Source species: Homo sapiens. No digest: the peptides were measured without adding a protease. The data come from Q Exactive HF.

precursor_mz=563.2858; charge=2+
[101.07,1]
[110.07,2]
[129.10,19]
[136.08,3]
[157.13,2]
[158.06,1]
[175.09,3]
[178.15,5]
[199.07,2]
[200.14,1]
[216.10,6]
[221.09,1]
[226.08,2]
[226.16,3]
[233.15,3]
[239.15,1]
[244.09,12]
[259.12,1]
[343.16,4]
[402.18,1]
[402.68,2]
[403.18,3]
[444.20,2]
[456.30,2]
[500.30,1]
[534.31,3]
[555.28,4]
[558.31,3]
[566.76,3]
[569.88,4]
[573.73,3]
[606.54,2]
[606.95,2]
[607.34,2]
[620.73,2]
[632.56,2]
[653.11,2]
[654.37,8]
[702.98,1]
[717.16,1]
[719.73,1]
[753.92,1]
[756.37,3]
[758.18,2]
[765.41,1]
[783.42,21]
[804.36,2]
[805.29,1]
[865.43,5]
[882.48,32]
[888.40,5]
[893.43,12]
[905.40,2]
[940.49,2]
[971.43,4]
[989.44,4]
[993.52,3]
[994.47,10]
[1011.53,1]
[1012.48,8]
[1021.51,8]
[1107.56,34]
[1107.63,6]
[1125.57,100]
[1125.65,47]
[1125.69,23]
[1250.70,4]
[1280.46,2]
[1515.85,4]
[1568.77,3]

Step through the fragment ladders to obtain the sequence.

Charge 2+ and m/z 563.2858 put the neutral mass of the precursor at 1124.557 Da.

y ladder as read from the C-terminus, with water plus a proton (19.018) as the base:
y2 233.15: +214.13 = possibly L/I + T
y 654.37: +421.22 = an unresolved gap
y 783.42: +129.05 = E
y 882.48: +99.06 = V
y 1011.53: +129.05 = E
Step from the last y ion to MH+: 114.03 = N

For the b series, read from the N-terminus and start from a proton (1.007):
b2 244.09: +243.08 = possibly D + Q, or E + N, or G + W
b3 343.16: +99.07 = V
b 756.37: +413.21 = an unresolved gap
b 893.43: +137.06 = H
b 994.47: +101.04 = T
Delta (MH+ - H2O - last b): 113.08 = L/I

b 756.37 plus y 654.37 differs from the neutral mass plus two protons by 284.17 = possibly Q + R

Putting the steps together: NEVE<gap 284.17>HTL. This is not a full sequence. L is written for L/I.

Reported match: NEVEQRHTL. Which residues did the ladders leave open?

The gap of 284.17 is QR, calculated 284.160.
Calculated mass 1124.557 Da; observed 1124.557 Da.

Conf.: 99%
Annotation: 233.15 = y2 | 654.37 = y5 | 783.42 = y6 | 882.48 = y7 | 1011.53 = y8 | 244.09 = b2 | 343.16 = b3 | 756.37 = b6 | 893.43 = b7 | 994.47 = b8 | 765.41 = y6-18 | 993.52 = y8-18 | 226.08 = b2-18 | 216.10 = a2 | 865.43 = a7 | 1125.57 = prec | 101.07 = immonium Q | 110.07 = immonium H